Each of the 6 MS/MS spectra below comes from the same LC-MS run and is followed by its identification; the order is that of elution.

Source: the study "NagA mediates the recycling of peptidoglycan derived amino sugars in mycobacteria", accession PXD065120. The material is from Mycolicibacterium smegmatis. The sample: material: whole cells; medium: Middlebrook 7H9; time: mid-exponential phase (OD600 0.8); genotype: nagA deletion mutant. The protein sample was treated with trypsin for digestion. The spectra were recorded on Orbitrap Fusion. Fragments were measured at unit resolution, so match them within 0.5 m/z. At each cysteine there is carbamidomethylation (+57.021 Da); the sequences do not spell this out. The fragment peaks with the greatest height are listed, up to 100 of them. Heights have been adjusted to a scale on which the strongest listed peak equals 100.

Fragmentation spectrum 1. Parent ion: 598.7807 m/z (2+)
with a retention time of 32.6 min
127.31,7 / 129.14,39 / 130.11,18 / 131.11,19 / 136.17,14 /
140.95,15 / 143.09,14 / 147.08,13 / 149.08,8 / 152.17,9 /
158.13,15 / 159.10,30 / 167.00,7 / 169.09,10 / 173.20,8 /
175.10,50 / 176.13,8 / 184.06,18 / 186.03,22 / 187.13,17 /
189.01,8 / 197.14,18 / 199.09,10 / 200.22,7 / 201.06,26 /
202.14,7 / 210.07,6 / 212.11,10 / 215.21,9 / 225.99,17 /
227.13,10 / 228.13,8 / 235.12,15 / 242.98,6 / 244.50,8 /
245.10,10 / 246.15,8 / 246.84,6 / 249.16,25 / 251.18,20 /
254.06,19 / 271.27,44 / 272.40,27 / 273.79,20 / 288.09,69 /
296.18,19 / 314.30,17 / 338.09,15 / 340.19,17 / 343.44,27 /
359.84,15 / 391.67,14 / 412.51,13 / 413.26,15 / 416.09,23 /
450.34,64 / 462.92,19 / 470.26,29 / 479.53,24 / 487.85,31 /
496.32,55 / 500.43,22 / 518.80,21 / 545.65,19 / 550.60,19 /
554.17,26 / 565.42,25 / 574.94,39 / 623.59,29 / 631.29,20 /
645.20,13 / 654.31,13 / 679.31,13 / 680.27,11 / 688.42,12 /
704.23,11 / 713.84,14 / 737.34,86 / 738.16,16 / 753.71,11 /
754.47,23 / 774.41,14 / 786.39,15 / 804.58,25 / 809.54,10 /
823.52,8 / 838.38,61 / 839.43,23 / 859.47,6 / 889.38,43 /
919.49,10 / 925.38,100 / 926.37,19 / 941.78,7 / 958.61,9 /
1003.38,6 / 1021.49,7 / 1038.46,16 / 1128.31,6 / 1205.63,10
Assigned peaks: 175.10 is y1 +R | 450.34 is y4 +GAF | 565.42 is y5 +D | 737.34 is y7 +GD | 838.38 is y8 +T | 925.38 is y9 +S | 1038.46 is y10 +I | 159.10 is b2 +GT | 158.13 is y1-NH3 | 1021.49 is y10-NH3 | 786.39 is b9-H2O | 131.11 is a2 | 738.16 is y7 isotope | 839.43 is y8 isotope | 926.37 is y9 isotope
What it could be:
- GTISTGDDGAFR | very strong, 99%
Share of listed intensity explained: 27%
Protein: Catechol 1,2-dioxygenase (catA, A0QTN9)
Protein positions: 192-203
Order not shown by the fragments: G1-T2, G6-D7, G9-F11

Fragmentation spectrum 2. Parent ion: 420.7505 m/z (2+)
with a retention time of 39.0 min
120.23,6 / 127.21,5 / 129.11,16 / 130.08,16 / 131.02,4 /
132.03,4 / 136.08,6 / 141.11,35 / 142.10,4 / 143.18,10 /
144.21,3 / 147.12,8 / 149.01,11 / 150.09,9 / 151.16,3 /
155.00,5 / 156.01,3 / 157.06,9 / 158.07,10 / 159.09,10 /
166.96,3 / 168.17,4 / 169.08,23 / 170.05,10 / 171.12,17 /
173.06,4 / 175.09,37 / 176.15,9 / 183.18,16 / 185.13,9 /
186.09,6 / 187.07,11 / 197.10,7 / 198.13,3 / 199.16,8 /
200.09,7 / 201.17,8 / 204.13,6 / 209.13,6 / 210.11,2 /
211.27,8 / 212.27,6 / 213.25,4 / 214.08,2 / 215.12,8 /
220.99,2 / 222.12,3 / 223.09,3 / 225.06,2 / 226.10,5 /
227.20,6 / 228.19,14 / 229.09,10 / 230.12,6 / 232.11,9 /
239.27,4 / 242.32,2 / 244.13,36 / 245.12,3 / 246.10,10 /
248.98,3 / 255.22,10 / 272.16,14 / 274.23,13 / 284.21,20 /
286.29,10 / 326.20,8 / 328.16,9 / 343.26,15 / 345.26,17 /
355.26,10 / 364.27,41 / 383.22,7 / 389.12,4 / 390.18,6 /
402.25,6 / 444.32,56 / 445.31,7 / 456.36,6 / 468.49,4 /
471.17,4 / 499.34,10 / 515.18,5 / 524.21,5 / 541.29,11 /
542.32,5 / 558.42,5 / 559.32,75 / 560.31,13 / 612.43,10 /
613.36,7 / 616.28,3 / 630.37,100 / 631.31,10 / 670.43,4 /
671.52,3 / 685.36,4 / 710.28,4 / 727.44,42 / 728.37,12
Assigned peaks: 175.09 is y1 +R | 232.11 is y2 +G | 345.26 is y3 +L | 444.32 is y4 +V | 559.32 is y5 +D | 630.37 is y6 +A | 727.44 is y7 +P | 364.27 is y7^2+ | 211.27 is b2 +IP | 158.07 is y1-NH3 | 215.12 is y2-NH3 | 541.29 is y5-H2O | 183.18 is a2 | 445.31 is y4 isotope | 560.31 is y5 isotope | 631.31 is y6 isotope | 728.37 is y7 isotope
What it could be:
- IPADVLGR | very strong, 99%
Share of listed intensity explained: 42%
Protein: Phosphoribosylaminoimidazole-succinocarboxamide synthase (purC, A0R4I0)
Protein positions: 83-90
Order not shown by the fragments: none

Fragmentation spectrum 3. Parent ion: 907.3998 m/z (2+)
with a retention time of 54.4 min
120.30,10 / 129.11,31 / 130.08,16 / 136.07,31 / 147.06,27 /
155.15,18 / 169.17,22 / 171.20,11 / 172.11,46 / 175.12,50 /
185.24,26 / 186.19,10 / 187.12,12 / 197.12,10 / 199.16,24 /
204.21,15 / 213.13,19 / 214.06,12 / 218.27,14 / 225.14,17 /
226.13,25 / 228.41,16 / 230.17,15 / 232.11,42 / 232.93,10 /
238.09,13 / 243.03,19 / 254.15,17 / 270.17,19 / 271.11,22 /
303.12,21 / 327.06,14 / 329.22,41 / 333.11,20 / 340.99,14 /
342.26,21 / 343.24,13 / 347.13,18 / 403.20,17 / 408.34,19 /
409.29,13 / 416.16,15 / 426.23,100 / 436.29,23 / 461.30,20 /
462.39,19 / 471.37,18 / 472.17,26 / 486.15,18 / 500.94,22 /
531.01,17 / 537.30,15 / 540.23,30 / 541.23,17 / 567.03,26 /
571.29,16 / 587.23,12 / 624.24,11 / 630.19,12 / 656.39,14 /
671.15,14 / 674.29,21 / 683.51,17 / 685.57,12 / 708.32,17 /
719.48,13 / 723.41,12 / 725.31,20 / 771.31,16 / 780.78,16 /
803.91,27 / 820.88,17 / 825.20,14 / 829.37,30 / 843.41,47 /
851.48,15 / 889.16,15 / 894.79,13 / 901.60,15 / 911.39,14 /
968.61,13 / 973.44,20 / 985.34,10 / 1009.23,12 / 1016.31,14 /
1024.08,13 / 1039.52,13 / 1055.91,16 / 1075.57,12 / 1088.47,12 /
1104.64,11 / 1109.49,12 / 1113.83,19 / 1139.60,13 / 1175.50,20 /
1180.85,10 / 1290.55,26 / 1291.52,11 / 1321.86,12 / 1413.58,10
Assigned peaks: 175.12 is y1 +R | 232.11 is y2 +G | 329.22 is y3 +P | 426.23 is y4 +P | 540.23 is y5 +N | 973.44 is y8 +SWC | 1088.47 is y9 +D | 1175.50 is y10 +S | 1290.55 is y11 +D | 172.11 is b2 +NG | 271.11 is b3 +V | 254.15 is b3-NH3 | 708.32 is b8-H2O | 911.39 is b10-NH3 | 1291.52 is y11 isotope
What it could be:
- NGVGPVDSDSWCNPPGR | very strong, 99%
Share of listed intensity explained: 25%
Order not shown by the fragments: N1-G2, G4-V6, S10-C12

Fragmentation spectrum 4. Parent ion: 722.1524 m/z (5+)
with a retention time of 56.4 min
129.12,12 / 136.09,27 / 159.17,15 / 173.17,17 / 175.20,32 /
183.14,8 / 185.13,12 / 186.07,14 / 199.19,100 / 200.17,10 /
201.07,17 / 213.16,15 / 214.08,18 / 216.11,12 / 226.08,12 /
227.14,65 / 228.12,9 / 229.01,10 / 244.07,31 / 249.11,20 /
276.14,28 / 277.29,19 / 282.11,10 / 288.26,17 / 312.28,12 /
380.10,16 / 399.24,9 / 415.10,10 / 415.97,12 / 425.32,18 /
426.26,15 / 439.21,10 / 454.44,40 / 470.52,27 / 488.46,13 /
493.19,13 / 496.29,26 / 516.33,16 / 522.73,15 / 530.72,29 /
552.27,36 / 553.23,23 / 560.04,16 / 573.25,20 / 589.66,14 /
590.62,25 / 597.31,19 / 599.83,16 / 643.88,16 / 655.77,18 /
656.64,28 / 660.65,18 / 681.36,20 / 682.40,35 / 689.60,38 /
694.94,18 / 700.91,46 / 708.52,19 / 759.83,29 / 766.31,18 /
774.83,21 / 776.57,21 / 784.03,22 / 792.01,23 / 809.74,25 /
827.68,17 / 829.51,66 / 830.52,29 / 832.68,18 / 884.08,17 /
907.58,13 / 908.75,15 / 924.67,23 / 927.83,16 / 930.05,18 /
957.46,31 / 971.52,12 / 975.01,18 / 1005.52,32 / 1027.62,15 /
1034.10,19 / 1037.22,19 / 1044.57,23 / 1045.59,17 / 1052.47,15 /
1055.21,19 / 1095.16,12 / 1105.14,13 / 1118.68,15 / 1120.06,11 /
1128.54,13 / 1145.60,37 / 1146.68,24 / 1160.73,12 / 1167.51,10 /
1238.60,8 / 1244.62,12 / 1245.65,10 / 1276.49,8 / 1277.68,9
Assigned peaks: 175.20 is y1 +R | 288.26 is y2 +L | 425.32 is y3 +H | 829.51 is y6 +FEQ | 957.46 is y7 +Q | 1044.57 is y8 +S | 1145.60 is y9 +T | 1244.62 is y10 +V | 227.14 is b2 +IL | 1128.54 is y9-NH3 | 199.19 is a2 | 682.40 is y5 or b6 | 159.17 is W immonium | 830.52 is y6 isotope | 1045.59 is y8 isotope | 1245.65 is y10 isotope
What it could be:
- ILVNELAM[Oxidation]RPHNSGHWTM[Oxidation]DGAVTSQFEQHLR | very strong, 98%
Share of listed intensity explained: 25%
Protein: N5-carboxyaminoimidazole ribonucleotide synthase (purK, I7FHE6)
Protein positions: 275-305
Order not shown by the fragments: V3-A21, F26-Q28

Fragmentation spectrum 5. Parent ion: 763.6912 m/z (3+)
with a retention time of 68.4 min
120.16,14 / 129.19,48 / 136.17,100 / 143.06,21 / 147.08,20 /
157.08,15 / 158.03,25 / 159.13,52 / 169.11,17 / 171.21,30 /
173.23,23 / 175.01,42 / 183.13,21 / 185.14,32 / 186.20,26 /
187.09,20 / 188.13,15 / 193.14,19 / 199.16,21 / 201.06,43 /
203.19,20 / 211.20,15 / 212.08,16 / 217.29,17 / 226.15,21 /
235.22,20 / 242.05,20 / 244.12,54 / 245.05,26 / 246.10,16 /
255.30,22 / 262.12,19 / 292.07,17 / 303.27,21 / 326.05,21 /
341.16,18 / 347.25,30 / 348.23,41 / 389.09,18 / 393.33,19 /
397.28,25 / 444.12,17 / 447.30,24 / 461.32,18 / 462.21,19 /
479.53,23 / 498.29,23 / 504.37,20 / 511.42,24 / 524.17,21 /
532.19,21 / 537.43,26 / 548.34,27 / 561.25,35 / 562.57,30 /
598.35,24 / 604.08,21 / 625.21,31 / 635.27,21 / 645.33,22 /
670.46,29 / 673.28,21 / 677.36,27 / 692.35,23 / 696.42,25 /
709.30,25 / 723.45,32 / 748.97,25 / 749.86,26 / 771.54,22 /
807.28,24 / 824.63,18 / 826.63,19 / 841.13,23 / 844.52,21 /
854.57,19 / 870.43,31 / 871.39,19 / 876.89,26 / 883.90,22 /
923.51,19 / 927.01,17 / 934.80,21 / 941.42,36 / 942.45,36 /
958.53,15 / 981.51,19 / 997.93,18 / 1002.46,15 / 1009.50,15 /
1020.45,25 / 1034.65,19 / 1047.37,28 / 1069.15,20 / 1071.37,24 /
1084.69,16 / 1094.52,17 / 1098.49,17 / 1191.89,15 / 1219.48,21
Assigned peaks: 147.08 is y1 +K | 348.23 is y3 +NS | 461.32 is y4 +I | 723.45 is y6 +FD | 854.57 is y7 +M | 1219.48 is y10 +YDS | 226.15 is b2 +KP | 870.43 is b8 | 129.19 is y1-H2O | 923.51 is b9-H2O or y8-H2O | 941.42 is y8 or b9 | 120.16 is F immonium | 136.17 is Y immonium | 871.39 is b8 isotope
What it could be:
- KPIAETTEAEYDSMFDINSK | strong, 90%
Share of listed intensity explained: 18%
Protein: Short-chain dehydrogenase/reductase SDR (MSMEI_4230, I7GBW4)
Protein positions: 100-119
Order not shown by the fragments: K1-P2, I3-E8, A9-E10, Y11-S13, F15-D16, N18-S19

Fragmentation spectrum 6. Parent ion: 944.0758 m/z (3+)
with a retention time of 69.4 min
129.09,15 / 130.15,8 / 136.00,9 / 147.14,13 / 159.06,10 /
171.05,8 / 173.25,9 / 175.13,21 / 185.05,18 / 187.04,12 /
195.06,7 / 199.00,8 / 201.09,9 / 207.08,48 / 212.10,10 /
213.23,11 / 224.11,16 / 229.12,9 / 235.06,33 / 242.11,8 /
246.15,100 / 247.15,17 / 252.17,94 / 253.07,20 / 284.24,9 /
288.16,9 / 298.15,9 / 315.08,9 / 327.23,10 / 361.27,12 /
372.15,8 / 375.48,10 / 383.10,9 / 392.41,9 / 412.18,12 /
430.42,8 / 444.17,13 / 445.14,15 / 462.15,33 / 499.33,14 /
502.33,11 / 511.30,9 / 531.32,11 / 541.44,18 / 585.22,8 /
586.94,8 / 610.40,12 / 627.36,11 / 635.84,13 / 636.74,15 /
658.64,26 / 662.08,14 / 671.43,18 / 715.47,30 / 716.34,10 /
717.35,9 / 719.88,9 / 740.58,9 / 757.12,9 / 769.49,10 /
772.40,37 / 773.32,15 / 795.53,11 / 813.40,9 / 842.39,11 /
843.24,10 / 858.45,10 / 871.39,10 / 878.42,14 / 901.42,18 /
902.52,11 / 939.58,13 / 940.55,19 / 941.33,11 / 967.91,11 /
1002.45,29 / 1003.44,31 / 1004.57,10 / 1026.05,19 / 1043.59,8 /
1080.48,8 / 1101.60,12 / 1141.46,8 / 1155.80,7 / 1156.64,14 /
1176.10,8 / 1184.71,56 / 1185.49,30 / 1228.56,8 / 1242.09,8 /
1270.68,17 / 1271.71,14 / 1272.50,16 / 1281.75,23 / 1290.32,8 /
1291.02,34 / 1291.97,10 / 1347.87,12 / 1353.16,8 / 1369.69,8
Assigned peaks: 175.13 is y1 +R | 246.15 is y2 +A | 361.27 is y3 +D | 1080.48 is y9 | 939.58 is y15^2+ | 1155.80 is y19^2+ | 1290.32 is y22^2+ +PDG | 252.17 is b2 +HN | 229.12 is y2-NH3 | 235.06 is b2-NH3 | 224.11 is a2 | 136.00 is Y immonium | 159.06 is W immonium
What it could be:
- HNPDGPYGDFYVWSDTSDRYPDAR | strong, 90%
Share of listed intensity explained: 22%
Protein: Trehalose synthase/amylase TreS (treS, A0R6E0)
Protein positions: 146-169
Order not shown by the fragments: H1-N2, P3-G5, P6-D9, F10-D15, T16-P21